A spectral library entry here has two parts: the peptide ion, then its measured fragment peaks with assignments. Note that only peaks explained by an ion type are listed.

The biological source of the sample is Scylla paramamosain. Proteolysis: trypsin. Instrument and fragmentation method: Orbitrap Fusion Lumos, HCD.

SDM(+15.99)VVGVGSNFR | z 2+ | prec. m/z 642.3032
120.0808 27 F immonium
158.0924 13 y1-NH3
175.1189 52 y1
202.0818 6 int SN
203.0662 6 b2
219.1164 11 int M(+15.99)V-CO
247.1108 6 int M(+15.99)V
263.0697 9 int DM(+15.99)
286.1035 8 b3-CH4SO
305.1607 6 y2-NH3
332.0910 6 b3-H2O
350.1013 49 b3
419.2035 6 y3-NH3
421.1749 9 a4
449.1699 9 b4
580.2831 32 y5
679.3514 10 y6
719.3465 7 y7-NH3
736.3727 100 y7
835.4414 72 y8
934.5101 26 y9
Probability correct: 99%

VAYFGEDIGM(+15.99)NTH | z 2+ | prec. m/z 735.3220
110.0714 10 H immonium
120.0809 22 F immonium
136.0757 100 Y immonium
143.1180 13 a2
156.0768 21 y1
171.1128 16 b2
177.1024 2 int FG-CO
187.0713 3 int GE
205.0643 2 int GM(+15.99)
205.0972 5 int FG
207.1129 8 int AY-CO
216.0980 3 int NT
235.1079 4 int AY
239.1140 5 y2-H2O
245.0770 2 int ED
257.1245 10 y2
262.0858 2 int M(+15.99)N
283.1443 22 int YF-CO
286.1399 2 int DIG
302.0985 7 int GED
311.1391 5 int YF
319.1069 2 int GM(+15.99)N
334.1399 4 int FGE
334.1761 6 b3
353.1570 2 y3-H2O
354.1409 4 y3-NH3
368.1607 3 int YFG
371.1676 9 y3
420.1550 3 int GM(+15.99)NT
449.1666 7 int FGED
454.2052 4 y4-CH4SO
511.2260 15 y5-CH4SO
518.2029 3 y4
557.2141 2 y5-H2O
558.1974 2 y5-NH3
575.2242 13 y5
624.3101 8 y6-CH4SO
688.3080 6 y6
739.3367 6 y7-CH4SO
803.3349 4 y7
925.4012 12 y9-CH4SO
971.3890 2 y9-H2O
989.3994 6 y9
1072.4697 5 y10-CH4SO
1136.4690 2 y10
Probability correct: 99%